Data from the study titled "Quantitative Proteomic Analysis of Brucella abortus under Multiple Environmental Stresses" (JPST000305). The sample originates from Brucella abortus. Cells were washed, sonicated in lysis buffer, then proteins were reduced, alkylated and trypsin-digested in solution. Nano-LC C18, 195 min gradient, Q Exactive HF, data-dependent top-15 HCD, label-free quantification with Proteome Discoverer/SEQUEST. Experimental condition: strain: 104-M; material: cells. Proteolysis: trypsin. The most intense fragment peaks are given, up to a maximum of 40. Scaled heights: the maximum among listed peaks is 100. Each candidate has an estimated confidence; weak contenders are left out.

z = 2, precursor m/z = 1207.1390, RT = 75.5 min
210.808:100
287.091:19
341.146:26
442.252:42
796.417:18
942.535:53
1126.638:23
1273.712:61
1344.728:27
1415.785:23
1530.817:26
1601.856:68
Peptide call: SGIPDQTIADAAFALGEGAVSPVVK, probability 90%
Molecular formula: C107H173N27O36
Matched intensity: 63%
Protein: Parvulin-like PPIase (BruAb1_1145, Q57D00)
Protein positions: 318-342
Assignments: 1601.856 -> y17, 1273.712 -> y13, 942.535 -> y10, 1344.728 -> y14, 1530.817 -> y16, 341.146 -> internal PDQ, 1415.785 -> y15, 1126.638 -> y12